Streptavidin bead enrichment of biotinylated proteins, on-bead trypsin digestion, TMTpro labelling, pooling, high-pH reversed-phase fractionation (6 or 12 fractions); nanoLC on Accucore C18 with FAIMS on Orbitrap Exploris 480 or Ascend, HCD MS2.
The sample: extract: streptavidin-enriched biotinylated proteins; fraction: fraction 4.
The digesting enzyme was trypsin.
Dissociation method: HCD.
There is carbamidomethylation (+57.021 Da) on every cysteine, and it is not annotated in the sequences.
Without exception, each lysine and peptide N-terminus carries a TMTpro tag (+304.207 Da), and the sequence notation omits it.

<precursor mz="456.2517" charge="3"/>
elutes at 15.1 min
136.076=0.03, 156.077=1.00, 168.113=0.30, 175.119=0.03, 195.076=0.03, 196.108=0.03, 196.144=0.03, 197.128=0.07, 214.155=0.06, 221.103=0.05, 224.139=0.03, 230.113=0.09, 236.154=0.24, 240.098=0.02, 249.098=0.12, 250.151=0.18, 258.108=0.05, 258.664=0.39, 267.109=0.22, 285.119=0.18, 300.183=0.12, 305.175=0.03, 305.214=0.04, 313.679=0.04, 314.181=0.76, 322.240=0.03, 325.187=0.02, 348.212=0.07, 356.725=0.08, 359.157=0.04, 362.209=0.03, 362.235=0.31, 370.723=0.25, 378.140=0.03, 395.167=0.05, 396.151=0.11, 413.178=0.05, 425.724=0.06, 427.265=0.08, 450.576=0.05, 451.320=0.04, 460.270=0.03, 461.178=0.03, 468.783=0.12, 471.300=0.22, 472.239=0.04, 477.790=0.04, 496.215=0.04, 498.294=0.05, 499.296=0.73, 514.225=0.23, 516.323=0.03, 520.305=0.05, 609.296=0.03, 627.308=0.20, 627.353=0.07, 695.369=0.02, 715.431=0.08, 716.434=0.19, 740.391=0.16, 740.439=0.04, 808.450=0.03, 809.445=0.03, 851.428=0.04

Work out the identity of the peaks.
156.077 → y1
230.113 → internal-TQ
240.098 → internal-QE-H2O
250.151 → b2++
258.108 → internal-QE
267.109 → y2-H2O
285.119 → y2
305.175 → b3-H2O++
305.214 → cleaved tag
314.181 → b3++
359.157 → internal-TQE
362.209 → b4-NH3++
362.235 → b1
370.723 → b4++
395.167 → y3-H2O
396.151 → y3-NH3
413.178 → y3
425.724 → y7-H2O++
427.265 → b5++
450.576 → parent-NH3+++
468.783 → b6-H2O++
471.300 → a2
472.239 → internal-LTQE
477.790 → b6++
496.215 → y4-H2O
499.296 → b2
514.225 → y4
609.296 → y5-H2O
627.308 → y5
627.353 → b3
740.391 → y6
740.439 → b4
851.428 → y7-NH3

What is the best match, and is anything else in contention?
GHQLLTQEH
Match confidence: 0.99
Runners-up: none

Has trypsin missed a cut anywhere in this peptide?
No missed cleavages.

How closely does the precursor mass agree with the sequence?
The computed m/z is 456.2515; the error is therefore +0.5 ppm.

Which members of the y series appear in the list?
y1, y2, y3, y4, y5 and y6.

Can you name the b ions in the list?
b1, b2, b3, b4, b5 and b6.